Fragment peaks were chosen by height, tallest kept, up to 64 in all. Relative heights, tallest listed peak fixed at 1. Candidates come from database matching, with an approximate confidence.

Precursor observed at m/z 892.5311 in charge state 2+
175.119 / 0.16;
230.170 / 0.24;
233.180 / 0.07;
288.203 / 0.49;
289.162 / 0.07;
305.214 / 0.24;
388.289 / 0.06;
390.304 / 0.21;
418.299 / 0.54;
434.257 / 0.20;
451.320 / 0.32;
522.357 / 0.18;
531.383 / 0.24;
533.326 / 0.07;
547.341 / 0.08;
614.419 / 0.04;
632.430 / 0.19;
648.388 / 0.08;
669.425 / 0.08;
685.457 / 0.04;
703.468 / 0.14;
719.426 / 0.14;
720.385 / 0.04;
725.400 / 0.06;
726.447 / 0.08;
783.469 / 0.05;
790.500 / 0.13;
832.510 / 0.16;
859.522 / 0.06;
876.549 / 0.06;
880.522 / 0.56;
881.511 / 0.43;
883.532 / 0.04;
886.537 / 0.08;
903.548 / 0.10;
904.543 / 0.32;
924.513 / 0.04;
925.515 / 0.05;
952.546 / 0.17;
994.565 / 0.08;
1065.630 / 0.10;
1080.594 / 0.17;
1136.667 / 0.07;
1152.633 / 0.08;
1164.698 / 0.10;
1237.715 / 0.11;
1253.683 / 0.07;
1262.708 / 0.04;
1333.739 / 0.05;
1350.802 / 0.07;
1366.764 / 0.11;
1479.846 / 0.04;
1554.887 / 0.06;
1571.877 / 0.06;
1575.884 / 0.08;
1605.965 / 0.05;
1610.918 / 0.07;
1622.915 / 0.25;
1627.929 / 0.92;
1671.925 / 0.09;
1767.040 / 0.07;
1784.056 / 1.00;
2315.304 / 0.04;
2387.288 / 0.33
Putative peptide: [TMTpro]-ILTASNPGGFAK[TMTpro]
Assignment confidence: 99%
Alternative assignments: none close
Modified residues: a TMTpro tag on the N-terminus and a TMTpro tag on K12
Monoisotopic mass: 1783.0489 Da
Precursor error: -0.7 ppm
Share of listed intensity explained: 48%
Bonds covered: 11 of 11
Protein match: Titin (TTN, A0A9F5I8Y1)
Organism: Python bivittatus
Neutral mass: 1783.048 Da
Termini: one end was not made by the enzyme
Order not shown by the fragments: none
What each peak is:
305.214  whole tag
390.304  a1
418.299  b1
451.320  y1
522.357  y2
531.383  b2
614.419  b3-H2O
632.430  b3
669.425  y3
685.457  b4-H2O
703.468  b4
726.447  y4
783.469  y5
790.500  b5
876.549  a6
880.522  y6
883.532  prec-H2O^2+
886.537  b6-H2O
904.543  b6
994.565  y7
1152.633  y9
1253.683  y10
1262.708  b10
1333.739  b11
1366.764  y11
1784.056  prec

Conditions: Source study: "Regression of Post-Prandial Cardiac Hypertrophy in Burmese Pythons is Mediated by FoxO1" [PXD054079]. Organism of origin: Python bivittatus. Experimental condition: material: heart ventricle tissue; mixed: pooled feeding timepoints (TMT multiplex). Digested with trypsin. Acquired on Q Exactive HF-X. Processing: isotope clusters collapsed and converted to charge 1; other peaks left as measured.